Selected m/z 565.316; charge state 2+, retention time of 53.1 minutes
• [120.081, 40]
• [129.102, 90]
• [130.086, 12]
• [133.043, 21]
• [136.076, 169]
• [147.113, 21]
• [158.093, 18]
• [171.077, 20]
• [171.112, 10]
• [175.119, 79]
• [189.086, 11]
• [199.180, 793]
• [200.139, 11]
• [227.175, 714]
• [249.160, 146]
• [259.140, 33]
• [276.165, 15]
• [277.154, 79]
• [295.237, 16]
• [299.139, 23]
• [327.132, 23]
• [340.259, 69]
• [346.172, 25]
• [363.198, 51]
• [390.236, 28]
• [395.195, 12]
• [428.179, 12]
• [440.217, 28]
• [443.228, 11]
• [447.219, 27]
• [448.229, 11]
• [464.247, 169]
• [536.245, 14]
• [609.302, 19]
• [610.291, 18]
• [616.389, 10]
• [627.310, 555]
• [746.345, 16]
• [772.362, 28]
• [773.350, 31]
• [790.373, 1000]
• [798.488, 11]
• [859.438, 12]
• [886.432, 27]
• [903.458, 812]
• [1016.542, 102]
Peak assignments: 136.076: imm. Y; 158.093: y_1-NH3+; 171.077: TS-H2O internal; 175.119: y_1+; 189.086: TS internal; 199.180: a_2+; 227.175: b_2+; 249.160: IY-CO internal; 259.140: y_2-NH3+; 276.165: y_2+; 277.154: IY internal; 299.139: YY-CO internal; 327.132: YY internal; 340.259: b_3+; 346.172: y_3-NH3+; 363.198: y_3+; 390.236: LIY internal; 428.179: YYT internal; 440.217: IYY internal; 443.228: y_7-H2O++; 447.219: y_4-NH3+; 464.247: y_4+; 609.302: y_5-H2O+; 627.310: y_5+; 772.362: y_6-H2O+; 773.350: y_6-NH3+; 790.373: y_6+; 886.432: y_7-NH3+; 903.458: y_7+; 1016.542: y_8+
Likeliest peptide: LLIYYTSTR (near certain, 99%)
Modifications: none
Molecular formula: C53H84N12O15
Theoretical neutral mass: 1128.6179 Da
Intensity explained: 94%
Observed mass: 1128.617 Da
Order not shown by the fragments: none

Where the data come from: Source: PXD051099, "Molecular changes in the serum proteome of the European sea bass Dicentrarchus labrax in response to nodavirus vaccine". The sample was obtained from Dicentrarchus labrax. Recorded for this sample: material: blood serum. Digestion: trypsin. Data were collected on Orbitrap Exploris 480.